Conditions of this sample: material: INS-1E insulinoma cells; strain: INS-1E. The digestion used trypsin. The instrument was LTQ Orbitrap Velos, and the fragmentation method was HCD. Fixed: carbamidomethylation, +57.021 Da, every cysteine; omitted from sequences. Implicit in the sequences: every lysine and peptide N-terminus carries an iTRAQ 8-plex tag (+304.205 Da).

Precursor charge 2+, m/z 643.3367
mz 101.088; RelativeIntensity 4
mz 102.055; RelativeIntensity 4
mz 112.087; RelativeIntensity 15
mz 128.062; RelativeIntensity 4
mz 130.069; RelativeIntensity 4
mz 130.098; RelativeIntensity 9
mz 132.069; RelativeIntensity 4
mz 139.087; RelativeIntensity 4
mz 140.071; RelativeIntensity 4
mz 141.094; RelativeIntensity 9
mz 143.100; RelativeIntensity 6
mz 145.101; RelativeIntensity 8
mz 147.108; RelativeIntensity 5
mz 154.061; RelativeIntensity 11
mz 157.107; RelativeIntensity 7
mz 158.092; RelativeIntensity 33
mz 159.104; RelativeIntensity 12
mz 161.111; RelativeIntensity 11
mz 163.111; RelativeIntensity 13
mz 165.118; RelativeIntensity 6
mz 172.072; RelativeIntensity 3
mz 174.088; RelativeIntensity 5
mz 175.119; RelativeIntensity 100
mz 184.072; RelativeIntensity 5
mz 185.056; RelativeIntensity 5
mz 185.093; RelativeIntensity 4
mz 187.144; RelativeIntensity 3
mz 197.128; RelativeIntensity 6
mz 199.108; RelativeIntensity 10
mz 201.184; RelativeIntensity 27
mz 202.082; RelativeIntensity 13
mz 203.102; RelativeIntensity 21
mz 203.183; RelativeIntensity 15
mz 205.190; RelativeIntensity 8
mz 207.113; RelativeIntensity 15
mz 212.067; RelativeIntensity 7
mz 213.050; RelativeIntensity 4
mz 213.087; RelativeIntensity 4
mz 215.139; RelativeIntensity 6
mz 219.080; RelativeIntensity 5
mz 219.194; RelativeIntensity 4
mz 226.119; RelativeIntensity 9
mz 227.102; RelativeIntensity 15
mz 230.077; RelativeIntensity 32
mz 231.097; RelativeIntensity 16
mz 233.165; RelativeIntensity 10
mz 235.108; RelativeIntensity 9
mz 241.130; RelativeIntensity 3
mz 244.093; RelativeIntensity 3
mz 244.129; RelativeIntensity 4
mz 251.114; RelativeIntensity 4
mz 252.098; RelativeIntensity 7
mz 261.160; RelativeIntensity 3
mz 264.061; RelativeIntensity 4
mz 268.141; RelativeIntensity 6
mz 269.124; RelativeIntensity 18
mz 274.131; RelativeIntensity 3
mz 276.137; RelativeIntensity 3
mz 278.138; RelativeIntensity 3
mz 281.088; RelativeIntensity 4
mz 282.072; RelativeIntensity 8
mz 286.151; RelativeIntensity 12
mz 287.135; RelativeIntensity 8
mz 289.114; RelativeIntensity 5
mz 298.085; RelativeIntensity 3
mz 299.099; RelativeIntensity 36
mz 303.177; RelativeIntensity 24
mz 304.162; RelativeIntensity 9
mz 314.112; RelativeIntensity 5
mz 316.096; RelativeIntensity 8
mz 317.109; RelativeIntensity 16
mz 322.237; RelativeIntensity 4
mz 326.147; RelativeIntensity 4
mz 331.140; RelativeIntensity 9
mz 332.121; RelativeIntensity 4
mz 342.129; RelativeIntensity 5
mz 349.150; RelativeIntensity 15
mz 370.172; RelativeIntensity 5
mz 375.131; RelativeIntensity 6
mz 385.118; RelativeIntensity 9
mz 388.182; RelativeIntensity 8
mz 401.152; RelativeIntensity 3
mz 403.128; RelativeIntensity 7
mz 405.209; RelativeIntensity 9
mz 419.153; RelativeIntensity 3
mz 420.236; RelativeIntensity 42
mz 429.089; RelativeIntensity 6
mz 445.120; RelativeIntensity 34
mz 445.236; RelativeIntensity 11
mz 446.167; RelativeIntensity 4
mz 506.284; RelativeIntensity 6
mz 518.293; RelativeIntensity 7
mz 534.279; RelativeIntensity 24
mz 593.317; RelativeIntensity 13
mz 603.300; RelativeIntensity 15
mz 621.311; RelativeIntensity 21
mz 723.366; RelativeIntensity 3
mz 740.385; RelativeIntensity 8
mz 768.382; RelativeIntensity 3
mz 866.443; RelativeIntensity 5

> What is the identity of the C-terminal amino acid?
R = arginine.

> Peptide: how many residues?
Length: 8 residues.

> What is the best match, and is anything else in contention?
DNSFITER
Match confidence: 99%
Not ruled out: none close

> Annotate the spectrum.
E immonium 102.055
R-NH3 immonium 112.087
y(1)-H2O 157.107
y(1)-NH3 158.092
y(1) 175.119
y(2)-H2O 286.151
y(2)-NH3 287.135
y(2) 304.162
int(NSF-H2O) 331.140
int(NSF) 349.150
y(3)-NH3 388.182
y(3) 405.209
b(1) 420.236
a(2) 506.284
y(4) 518.293
b(2) 534.279
a(3) 593.317
b(3)-H2O 603.300
b(3) 621.311
a(4) 740.385
b(4) 768.382
y(7) 866.443

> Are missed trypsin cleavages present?
No.